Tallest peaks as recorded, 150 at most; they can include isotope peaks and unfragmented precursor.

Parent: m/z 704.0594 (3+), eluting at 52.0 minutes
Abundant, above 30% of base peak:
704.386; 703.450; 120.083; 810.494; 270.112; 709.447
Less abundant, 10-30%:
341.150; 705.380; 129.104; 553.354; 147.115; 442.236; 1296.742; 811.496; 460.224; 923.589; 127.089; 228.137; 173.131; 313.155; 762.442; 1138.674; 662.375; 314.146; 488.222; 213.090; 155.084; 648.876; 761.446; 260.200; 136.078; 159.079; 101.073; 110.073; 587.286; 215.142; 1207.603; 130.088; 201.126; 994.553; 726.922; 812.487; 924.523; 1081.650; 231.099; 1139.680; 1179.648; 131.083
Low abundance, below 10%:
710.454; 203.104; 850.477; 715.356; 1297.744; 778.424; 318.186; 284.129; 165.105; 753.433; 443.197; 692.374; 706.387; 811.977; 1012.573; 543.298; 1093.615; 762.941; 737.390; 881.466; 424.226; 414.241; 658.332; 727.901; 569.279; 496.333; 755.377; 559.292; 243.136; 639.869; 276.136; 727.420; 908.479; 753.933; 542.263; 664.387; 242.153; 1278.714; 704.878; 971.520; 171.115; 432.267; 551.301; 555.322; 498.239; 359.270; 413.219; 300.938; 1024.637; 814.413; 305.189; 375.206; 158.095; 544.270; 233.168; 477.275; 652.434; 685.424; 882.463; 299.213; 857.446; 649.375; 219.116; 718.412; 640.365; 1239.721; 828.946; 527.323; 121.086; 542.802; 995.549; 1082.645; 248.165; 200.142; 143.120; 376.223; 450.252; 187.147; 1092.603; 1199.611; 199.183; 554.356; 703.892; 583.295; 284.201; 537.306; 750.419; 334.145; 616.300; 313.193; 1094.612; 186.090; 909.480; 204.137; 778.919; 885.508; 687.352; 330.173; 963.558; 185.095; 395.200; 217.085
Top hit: GPDAFVAGVGTGGTLTGVGHVLK
P(correct): 99%
Alternative assignments: none close
Modifications: none
Elemental formula: C94H152N26O29
Theoretical neutral mass: 2109.1219 Da
Bonds covered: 20 of 22
Measured neutral mass: 2109.156 Da
Stretches of unproven order: G1-P2, G17-V18
Peak labels: y1 (147.115), y2 (260.200), y3 (359.270), y4 (496.333), y5 (553.354), y7 (709.447), y8 (810.494), y9 (923.589), y10 (1024.637), y11 (1081.650), y12 (1138.674), y13 (1239.721), y14 (1296.742), y14²⁺ (648.876), y16²⁺ (726.922), y17²⁺ (762.442), y18²⁺ (811.977), y19²⁺ (885.508), b2 (155.084), b3 (270.112), b4 (341.150), b5 (488.222), b6 (587.286), b7 (658.332), b8 (715.356), b9 (814.413), y1-H2O (129.104), y1-NH3 (130.088), y14-H2O²⁺ (639.869), y16-NH3²⁺ (718.412), y17-H2O²⁺ (753.433), b6-H2O (569.279), a2 (127.089), a4 (313.155), a5 (460.224), a6 (559.292), a8 (687.352), int GT-CO (131.083), int VA-CO (143.120), int GT (159.079), int VA (171.115), int PD-CO (185.095), int TL-CO (187.147), int PD (213.090), int TL (215.142), int AF (219.116), int VAG (228.137), int PDA (284.129), int AFV (318.186), int DAF (334.145), int FVAG (375.206), immonium H (110.073), immonium F (120.083), immonium F+i (121.086), y5+i (554.356), y14-H2O²⁺+i (640.365), y14²⁺+i (649.375), y7+i (710.454), y16²⁺+i (727.420), y17-H2O²⁺+i (753.933), y17²⁺+i (762.941), y8+i (811.496), y11+i (1082.645), y12+i (1139.680), y14+i (1297.744)

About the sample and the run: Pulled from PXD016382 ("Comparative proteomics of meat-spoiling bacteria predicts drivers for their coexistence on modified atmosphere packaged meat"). The digesting enzyme was trypsin. Acquisition details: instrument Q Exactive HF-X, fragmentation HCD.